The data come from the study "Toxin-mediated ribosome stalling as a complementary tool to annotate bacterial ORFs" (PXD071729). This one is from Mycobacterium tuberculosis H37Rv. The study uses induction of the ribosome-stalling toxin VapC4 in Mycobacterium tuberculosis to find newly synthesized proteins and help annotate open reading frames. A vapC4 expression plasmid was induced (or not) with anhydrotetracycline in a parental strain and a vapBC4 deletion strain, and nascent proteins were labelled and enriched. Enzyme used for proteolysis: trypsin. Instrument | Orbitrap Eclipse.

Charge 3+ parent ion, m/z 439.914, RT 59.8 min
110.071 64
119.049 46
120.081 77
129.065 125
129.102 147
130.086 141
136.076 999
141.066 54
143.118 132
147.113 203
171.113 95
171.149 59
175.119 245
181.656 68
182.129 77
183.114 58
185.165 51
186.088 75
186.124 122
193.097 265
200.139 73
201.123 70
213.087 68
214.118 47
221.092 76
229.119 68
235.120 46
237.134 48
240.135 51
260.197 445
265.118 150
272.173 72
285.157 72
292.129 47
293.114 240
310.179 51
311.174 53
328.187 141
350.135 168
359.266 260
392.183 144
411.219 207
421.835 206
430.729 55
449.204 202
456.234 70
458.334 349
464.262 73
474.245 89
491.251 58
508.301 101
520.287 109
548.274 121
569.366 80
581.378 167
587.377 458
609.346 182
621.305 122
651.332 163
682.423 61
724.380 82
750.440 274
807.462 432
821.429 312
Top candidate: VANVLPDTPHVR
Conf.: near certain
Mods: none; Elemental formula: C58H96N18O17; Explained intensity: 16%; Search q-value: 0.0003; From protein: Medium/long-chain-fatty-acid--CoA/3-oxocholest-4-en-26-oate--CoA ligase (fadD19, P9WQ51); Location: 116-127; Observed mass: 1316.720 Da
Ions assigned:
110.071 64 immonium H
119.049 46 ?
120.081 77 ?
129.065 125 ?
129.102 147 ?
130.086 141 ?
136.076 999 ?
141.066 54 ?
143.118 132 a2
147.113 203 ?
171.113 95 b2
171.149 59 ?
175.119 245 y1
181.656 68 ?
182.129 77 ?
183.114 58 ?
185.165 51 ?
186.088 75 ?
186.124 122 ?
193.097 265 ?
200.139 73 ?
201.123 70 ?
213.087 68 ?
214.118 47 ?
221.092 76 ?
229.119 68 ?
235.120 46 ?
237.134 48 ?
240.135 51 ?
260.197 445 ?
265.118 150 ?
272.173 72 ?
285.157 72 b3
292.129 47 ?
293.114 240 ?
310.179 51 ?
311.174 53 ?
328.187 141 ?
350.135 168 ?
359.266 260 ?
392.183 144 ?
411.219 207 y7++
421.835 206 ?
430.729 55 ?
449.204 202 ?
456.234 70 ?
458.334 349 ?
464.262 73 ?
474.245 89 ?
491.251 58 ?
508.301 101 y4
520.287 109 ?
548.274 121 ?
569.366 80 ?
581.378 167 ?
587.377 458 ?
609.346 182 y5
621.305 122 ?
651.332 163 ?
682.423 61 ?
724.380 82 y6
750.440 274 ?
807.462 432 ?
821.429 312 y7
Looks chimeric with: AGYEVVLK [z=2] - b2 129.065, y1 147.113, y2 260.197, b3 292.129, y3 359.266, y4 458.334, y5 587.377, y6 750.440, y7 807.462